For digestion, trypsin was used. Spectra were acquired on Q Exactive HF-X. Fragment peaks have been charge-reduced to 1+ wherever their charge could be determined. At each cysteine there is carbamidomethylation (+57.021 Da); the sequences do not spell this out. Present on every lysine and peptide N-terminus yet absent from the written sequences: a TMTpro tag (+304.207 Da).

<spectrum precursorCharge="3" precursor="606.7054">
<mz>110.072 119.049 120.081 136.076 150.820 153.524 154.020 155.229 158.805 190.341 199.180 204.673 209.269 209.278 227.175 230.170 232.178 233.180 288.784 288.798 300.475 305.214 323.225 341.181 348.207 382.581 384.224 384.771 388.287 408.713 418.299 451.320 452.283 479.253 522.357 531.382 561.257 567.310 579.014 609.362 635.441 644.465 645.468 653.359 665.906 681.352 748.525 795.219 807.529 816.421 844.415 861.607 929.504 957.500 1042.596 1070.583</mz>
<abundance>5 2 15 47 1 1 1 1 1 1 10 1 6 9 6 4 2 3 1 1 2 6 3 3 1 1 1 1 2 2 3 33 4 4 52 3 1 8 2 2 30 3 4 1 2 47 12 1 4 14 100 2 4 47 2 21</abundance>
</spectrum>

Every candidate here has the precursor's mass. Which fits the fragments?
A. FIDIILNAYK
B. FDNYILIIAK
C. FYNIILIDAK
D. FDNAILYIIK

B - FDNYILIIAK.

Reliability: 99%
Labelled peaks:
451.320,y(1)
522.357,y(2)
635.441,y(3)
748.525,y(4)
861.607,y(5)
452.283,b(1)
567.310,b(2)
681.352,b(3)
844.415,b(4)
957.500,b(5)
1070.583,b(6)
653.359,a(3)
816.421,a(4)
929.504,a(5)
1042.596,a(6)
199.180,int. IL-CO
227.175,int. IL
120.081,immonium F
136.076,immonium Y
305.214,intact tag